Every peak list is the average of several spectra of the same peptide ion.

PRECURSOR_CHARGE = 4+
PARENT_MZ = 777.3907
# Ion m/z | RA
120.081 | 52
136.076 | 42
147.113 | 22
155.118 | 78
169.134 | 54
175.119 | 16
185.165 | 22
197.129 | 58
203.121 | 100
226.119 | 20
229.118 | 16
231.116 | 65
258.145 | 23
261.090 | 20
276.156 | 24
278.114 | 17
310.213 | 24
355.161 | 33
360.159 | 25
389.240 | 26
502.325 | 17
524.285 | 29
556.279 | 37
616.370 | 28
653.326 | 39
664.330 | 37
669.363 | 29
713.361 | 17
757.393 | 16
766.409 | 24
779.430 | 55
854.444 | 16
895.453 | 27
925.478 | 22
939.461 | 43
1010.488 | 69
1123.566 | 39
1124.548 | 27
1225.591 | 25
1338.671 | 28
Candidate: VMEPVIGQAMFESVHILTNAC[+57.0215]YNLLEK
Est. probability: 0.99
Elemental formula: C138H220N34O41S3
Monoisotopic mass: 3105.5337 Da
Intensity explained: 65%
Backbone bonds with an ion: 16 of 26
Taxon: Escherichia coli
Stretches of unproven order: V1-M2, P4-V5, G7-Q8, M10-I16, N19-A20
Annotated peaks: 120.081 -> imm. F, 136.076 -> imm. Y, 147.113 -> y(1), 169.134 -> PV-CO internal, 197.129 -> PV internal, 203.121 -> a(2), 231.116 -> b(2), 258.145 -> y(2)-H2O, 261.090 -> ME internal, 276.156 -> y(2), 278.114 -> YN internal, 310.213 -> PVI internal, 360.159 -> b(3), 389.240 -> y(3), 502.325 -> y(4), 556.279 -> b(5), 616.370 -> y(5), 669.363 -> b(6), 779.430 -> y(6), 854.444 -> b(8), 925.478 -> b(9), 939.461 -> y(7), 1124.548 -> y(9), 1225.591 -> y(10), 1338.671 -> y(11)

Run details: Source organism: Escherichia coli. For these spectra the fragmentation method was HCD.